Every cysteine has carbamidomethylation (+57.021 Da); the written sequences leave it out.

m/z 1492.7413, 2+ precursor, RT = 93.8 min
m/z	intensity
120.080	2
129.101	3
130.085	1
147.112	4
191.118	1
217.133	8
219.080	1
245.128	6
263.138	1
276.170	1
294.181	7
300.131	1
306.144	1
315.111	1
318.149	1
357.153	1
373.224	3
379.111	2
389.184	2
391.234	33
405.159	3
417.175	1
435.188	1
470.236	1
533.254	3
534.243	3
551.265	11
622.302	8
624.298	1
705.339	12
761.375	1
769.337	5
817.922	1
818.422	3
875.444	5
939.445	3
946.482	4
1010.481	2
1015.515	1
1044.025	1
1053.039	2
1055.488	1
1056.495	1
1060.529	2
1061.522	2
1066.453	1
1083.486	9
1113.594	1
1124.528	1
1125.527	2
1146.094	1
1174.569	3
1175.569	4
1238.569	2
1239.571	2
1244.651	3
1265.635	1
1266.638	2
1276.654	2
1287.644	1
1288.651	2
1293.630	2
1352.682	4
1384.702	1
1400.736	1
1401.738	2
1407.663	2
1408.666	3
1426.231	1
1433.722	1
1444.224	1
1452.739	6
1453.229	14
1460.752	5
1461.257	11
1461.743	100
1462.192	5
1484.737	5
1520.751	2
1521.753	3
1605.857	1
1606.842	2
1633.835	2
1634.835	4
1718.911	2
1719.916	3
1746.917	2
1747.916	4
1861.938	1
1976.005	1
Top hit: FASEFNSSGRPLNILINNAGIM(+15.99)ACPFK
Confidence in the match: high
PTMs: oxidation on M22; Calculated monoisotopic mass: 2983.4684 Da; Precursor error: -0.1 ppm; Observed mass: 2983.468 Da; Order not shown by the fragments: F1-S3, F5-R10, P11-L12, G20-I21
Explained peaks: 120.080 -> Imm-F, 129.101 -> y1-H2O, 130.085 -> y1-NH3, 147.112 -> y1, 191.118 -> a2, 276.170 -> y2-H2O, 294.181 -> y2, 300.131 -> internal NNA, 306.144 -> b3, 318.149 -> internal GIM(+15.99), 357.153 -> internal NNAG, 373.224 -> y3-H2O, 379.111 -> internal M(+15.99)AC, 389.184 -> internal AGIM(+15.99), 391.234 -> y3, 405.159 -> internal CPF, 417.175 -> b4-H2O, 435.188 -> b4, 533.254 -> y4-H2O, 534.243 -> y4-NH3, 551.265 -> y4, 622.302 -> y5, 705.339 -> y6-CH4SO, 769.337 -> y6, 818.422 -> y7-CH4SO, 875.444 -> y8-CH4SO, 939.445 -> y8, 946.482 -> y9-CH4SO, 1010.481 -> y9, 1055.488 -> a10, 1056.495 -> a10 M+1, 1060.529 -> y10-CH4SO, 1066.453 -> b10-NH3, 1083.486 -> b10, 1124.528 -> y10, 1125.527 -> y10 M+1, 1174.569 -> y11-CH4SO, 1175.569 -> y11-CH4SO M+1, 1238.569 -> y11, 1239.571 -> y11 M+1, 1265.635 -> a12, 1266.638 -> y23-H2O^2, 1287.644 -> y12-CH4SO, 1293.630 -> b12, 1400.736 -> y13-CH4SO, 1401.738 -> y13-CH4SO M+1, 1407.663 -> b13, 1408.666 -> b13 M+1, 1460.752 -> precursor-CH4SO^2, 1461.257 -> precursor-CH4SO^2 M+1, 1520.751 -> b14, 1521.753 -> b14 M+1, 1633.835 -> b15, 1634.835 -> b15 M+1, 1746.917 -> b16, 1747.916 -> b16 M+1

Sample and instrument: Organism of origin: Lathyrus oleraceus. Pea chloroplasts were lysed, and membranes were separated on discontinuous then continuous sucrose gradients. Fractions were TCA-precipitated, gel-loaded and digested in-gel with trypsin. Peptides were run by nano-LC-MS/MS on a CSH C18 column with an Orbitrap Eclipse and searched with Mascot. The sample: material: chloroplast membrane fraction; extract: sucrose gradient membrane fraction, in-gel tryptic digest. The protein sample was treated with trypsin for digestion. The mass spectrometer was Orbitrap Eclipse.